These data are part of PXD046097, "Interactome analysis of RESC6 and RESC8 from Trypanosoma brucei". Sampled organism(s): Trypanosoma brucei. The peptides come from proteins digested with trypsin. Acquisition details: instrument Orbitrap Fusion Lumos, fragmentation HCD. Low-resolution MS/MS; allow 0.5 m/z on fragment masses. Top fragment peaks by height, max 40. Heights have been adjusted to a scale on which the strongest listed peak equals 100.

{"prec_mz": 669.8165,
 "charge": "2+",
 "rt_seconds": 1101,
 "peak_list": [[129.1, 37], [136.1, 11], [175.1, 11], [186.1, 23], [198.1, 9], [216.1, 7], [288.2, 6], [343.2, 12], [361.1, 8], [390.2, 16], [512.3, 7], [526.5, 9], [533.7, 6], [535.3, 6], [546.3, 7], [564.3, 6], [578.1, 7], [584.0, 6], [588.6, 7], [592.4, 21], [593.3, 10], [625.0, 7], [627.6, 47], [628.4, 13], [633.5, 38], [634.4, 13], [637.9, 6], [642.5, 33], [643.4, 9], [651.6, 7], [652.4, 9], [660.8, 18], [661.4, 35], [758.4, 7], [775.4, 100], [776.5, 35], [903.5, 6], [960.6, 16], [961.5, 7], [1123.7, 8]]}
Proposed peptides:
* QSYGKPNGTC[Carbamidomethyl]AR (almost certain, 99%)
Molecular formula: C54H87N19O19S | Monoisotopic mass: 1337.6146 Da | Precursor mass error: +2.8 ppm | Intensity explained: 37% | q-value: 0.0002 | Protein match: 60S ribosomal protein L10, putative (Tb09.211.0110, Q38EC5) | Neutral mass: 1337.618 Da | Order taken from the database: Q1-S2, P6-A11
Interpreted peaks:
136.1,Y immonium
175.1,y1
198.1,b2-H2O
216.1,b2
361.1,b3-H2O
660.8,parent-H2O^2
775.4,y7
776.5,y7 13C
903.5,y8
960.6,y9
961.5,y9 13C
1123.7,y10